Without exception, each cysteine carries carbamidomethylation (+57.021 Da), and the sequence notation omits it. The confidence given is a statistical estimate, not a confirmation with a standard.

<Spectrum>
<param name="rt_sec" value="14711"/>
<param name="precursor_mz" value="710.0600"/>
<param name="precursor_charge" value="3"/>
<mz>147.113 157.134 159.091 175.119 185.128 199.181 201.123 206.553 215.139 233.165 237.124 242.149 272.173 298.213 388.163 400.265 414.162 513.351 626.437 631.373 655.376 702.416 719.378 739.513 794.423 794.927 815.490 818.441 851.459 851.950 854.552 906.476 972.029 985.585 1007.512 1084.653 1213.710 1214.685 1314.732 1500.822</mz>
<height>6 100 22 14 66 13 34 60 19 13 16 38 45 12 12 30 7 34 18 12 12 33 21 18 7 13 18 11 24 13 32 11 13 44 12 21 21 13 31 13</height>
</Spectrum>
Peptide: AILQNSWTEVMDLILKPR as its M+1 isotope
Reliability: 90%
Theoretical neutral mass: 2126.1558 Da | Intensity explained: 67% | Cleavages seen: 16 of 17 | From protein: Pseudouridylate synthase 7 homolog (PUS7, Q96PZ0) | Precursor neutral mass: 2127.158 Da (M+1 peak)
Assigned peaks:
  175.119 y_1
  272.173 y_2
  400.265 y_3
  513.351 y_4
  626.437 y_5
  739.513 y_6
  854.552 y_7
  985.585 y_8
  1084.653 y_9
  1213.710 y_10
  1314.732 y_11
  1500.822 y_12
  794.423 y_13^2
  851.459 y_14^2
  972.029 y_16^2
  185.128 b_2
  298.213 b_3
  906.476 y_15-18^2
  157.134 a_2
  242.149 int LQ
  388.163 int NSW
  159.091 W immonium
  794.927 y_13^2 M+1

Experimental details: Source species: Homo sapiens. Conditions of this sample: strain: OVISE; material: cultured cells; genotype: ARID1A mutant with tet-inducible wild-type ARID1A; treatment: doxycycline (ARID1A induction); dose: 1 µg/ml; time: 96 h; medium: RPMI 1640 with 10% fetal calf serum. The protein sample was treated with trypsin for digestion. Spectra were acquired by HCD fragmentation.